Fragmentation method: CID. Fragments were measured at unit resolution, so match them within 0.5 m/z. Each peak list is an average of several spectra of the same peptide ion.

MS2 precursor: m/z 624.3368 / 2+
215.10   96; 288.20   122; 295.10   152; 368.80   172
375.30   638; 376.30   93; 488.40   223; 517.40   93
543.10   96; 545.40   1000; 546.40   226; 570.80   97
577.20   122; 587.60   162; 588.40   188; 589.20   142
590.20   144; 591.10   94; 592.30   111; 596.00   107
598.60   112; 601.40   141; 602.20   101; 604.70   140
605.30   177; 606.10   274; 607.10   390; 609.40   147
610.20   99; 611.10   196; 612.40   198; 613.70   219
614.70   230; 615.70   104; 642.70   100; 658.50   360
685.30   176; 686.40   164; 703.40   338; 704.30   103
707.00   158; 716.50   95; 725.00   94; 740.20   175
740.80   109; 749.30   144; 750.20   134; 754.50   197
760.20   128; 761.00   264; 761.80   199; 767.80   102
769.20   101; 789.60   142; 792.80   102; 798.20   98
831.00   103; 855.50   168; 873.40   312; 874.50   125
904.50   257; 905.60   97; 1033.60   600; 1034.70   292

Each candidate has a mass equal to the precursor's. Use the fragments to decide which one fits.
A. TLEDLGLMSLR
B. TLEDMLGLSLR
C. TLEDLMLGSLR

B, i.e. TLEDMLGLSLR.

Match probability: 0.99
What each peak is:
288.20: y2+ +LR
375.30: y3+ +S
488.40: y4+ +L
545.40: y5+ +G
658.50: y6+ +L
789.60: y7+ +M
904.50: y8+ +D
1033.60: y9+ +E
517.40: y9++
215.10: b2+ +TL
703.40: b6+
873.40: b8+ +GL
685.30: b6-H2O+
855.50: b8-H2O+
376.30: y3+ isotope
546.40: y5+ isotope
704.30: b6+ isotope
874.50: b8+ isotope
905.60: y8+ isotope
1034.70: y9+ isotope